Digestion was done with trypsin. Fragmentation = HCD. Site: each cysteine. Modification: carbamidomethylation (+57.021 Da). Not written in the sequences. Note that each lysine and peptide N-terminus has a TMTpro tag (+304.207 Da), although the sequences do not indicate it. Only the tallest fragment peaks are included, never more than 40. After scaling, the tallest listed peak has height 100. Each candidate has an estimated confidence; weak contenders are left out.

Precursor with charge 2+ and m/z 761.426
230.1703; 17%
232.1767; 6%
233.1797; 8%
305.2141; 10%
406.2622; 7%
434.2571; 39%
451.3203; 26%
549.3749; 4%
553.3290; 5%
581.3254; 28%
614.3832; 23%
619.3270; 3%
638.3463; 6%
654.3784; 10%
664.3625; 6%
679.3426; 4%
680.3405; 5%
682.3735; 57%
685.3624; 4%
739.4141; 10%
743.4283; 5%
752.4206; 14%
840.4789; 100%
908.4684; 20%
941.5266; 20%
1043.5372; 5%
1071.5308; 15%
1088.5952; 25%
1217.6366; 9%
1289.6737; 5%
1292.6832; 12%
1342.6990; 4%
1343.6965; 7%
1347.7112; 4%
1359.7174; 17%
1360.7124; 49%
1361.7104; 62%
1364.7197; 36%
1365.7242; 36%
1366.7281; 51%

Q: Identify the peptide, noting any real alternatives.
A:
  EFTPEYK - firm, 99%

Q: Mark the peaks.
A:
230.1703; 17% none
232.1767; 6% none
233.1797; 8% none
305.2141; 10% whole tag
406.2622; 7% a1+
434.2571; 39% b1+
451.3203; 26% y1+
549.3749; 4% none
553.3290; 5% a2+
581.3254; 28% b2+
614.3832; 23% y2+
619.3270; 3% none
638.3463; 6% none
654.3784; 10% a3+
664.3625; 6% b3-H2O+
679.3426; 4% none
680.3405; 5% none
682.3735; 57% b3+
685.3624; 4% none
739.4141; 10% none
743.4283; 5% y3+
752.4206; 14% parent-H2O++
840.4789; 100% y4+
908.4684; 20% b5+
941.5266; 20% y5+
1043.5372; 5% a6+
1071.5308; 15% b6+
1088.5952; 25% y6+
1217.6366; 9% none
1289.6737; 5% none
1292.6832; 12% none
1342.6990; 4% none
1343.6965; 7% none
1347.7112; 4% none
1359.7174; 17% none
1360.7124; 49% none
1361.7104; 62% none
1364.7197; 36% none
1365.7242; 36% none
1366.7281; 51% none

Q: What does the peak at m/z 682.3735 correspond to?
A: m/z 682.3735 is assigned as b3+, that is, the first 3 residues (EFT), charge 1+.

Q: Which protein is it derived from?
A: Inositol hexakisphosphate kinase 1 (Ip6k1, Q6PD10), residues 68 to 74.

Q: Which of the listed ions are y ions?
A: y1, y2, y3, y4, y5 and y6.

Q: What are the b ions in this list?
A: b1, b2, b3, b5 and b6.